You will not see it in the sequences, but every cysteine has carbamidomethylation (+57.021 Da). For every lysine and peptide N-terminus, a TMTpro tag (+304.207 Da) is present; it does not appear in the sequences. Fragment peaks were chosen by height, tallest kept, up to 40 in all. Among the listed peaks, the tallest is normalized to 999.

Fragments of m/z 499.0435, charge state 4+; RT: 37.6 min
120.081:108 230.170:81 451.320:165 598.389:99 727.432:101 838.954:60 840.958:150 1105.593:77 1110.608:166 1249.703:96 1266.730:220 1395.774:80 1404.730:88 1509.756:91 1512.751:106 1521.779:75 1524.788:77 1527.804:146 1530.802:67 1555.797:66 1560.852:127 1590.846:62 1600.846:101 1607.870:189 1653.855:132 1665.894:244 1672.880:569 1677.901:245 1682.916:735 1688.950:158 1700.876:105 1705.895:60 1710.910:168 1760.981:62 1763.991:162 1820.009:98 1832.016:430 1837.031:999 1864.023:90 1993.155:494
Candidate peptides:
1. KEREDEFK (probable)
Modifications: only the fixed ones
Chemical formula: C70[13C]21H148N16[15N]6O26
Precursor error: -0.6 ppm
Share of listed intensity explained: 19%
Bond coverage: 3 of 7
Stretches of unproven order: K1-D5
Annotation: 120.081: Imm-F, 451.320: y1, 598.389: y2, 727.432: y3, 1249.703: b5-NH3, 1266.730: b5, 1395.774: b6, 1993.155: precursor

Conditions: Sample source (organism): Rattus norvegicus. Proteins were cut into peptides with trypsin. MS used: Q Exactive HF.